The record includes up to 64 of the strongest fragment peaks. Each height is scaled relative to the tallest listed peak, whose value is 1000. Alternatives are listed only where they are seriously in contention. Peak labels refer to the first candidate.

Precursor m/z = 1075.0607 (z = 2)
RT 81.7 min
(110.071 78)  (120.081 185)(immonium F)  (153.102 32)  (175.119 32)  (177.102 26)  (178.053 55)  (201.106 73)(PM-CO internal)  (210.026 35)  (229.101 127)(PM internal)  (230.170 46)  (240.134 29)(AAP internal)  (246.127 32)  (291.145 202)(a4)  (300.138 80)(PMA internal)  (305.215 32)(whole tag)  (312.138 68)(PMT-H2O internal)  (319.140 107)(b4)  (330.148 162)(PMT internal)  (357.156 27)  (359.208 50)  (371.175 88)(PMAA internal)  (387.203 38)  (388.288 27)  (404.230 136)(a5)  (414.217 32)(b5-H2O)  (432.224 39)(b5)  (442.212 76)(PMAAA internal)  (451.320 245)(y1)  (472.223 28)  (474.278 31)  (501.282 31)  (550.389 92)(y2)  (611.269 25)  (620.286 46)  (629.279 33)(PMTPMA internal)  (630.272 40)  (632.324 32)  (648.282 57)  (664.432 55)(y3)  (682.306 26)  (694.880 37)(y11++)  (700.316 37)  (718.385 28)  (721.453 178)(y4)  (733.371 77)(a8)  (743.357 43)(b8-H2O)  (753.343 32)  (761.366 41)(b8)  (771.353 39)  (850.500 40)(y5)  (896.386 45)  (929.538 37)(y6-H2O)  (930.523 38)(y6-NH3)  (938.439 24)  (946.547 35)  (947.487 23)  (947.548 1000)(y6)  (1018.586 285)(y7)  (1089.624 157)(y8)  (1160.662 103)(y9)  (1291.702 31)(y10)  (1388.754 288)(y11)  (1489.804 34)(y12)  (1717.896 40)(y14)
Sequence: GGGFLPMTPMAAAPEGNVK[TMTpro]
Match confidence: secure
Modifications: a TMTpro tag on K19
Calculated monoisotopic mass: 2148.1032 Da
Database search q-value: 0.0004
Source protein: Inositol 1,4,5-trisphosphate-gated calcium channel ITPR1 (Itpr1, P11881)
Protein positions: 938-956
Order not shown by the fragments: G1-F4, P6-M7

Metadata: Species in the dataset: Acyrthosiphon pisum and Mus musculus. The study introduces SDC-ACE, an enrichment method for S-palmitoylated peptides based on their co-precipitation with sodium deoxycholate under acidic conditions. It is applied to mouse brain, to six mouse tissues compared by TMTpro labelling, and to brains of diabetic db/db mice versus wild type. Conditions of this sample: material: tissue membrane protein fraction (pooled TMT mix of six tissues); tmt channels: kidney, heart, brain, liver, brown adipose tissue, white adipose tissue (2 replicates each), tissue mixture; extract: SDC-ACE enriched de-palmitoylated peptides; method: TMTpro labelling, high pH RP fractionation, Orbitrap Exploris 480, HCD; fraction: high pH fraction 05. The sample was digested using trypsin. How were the ions fragmented? By HCD.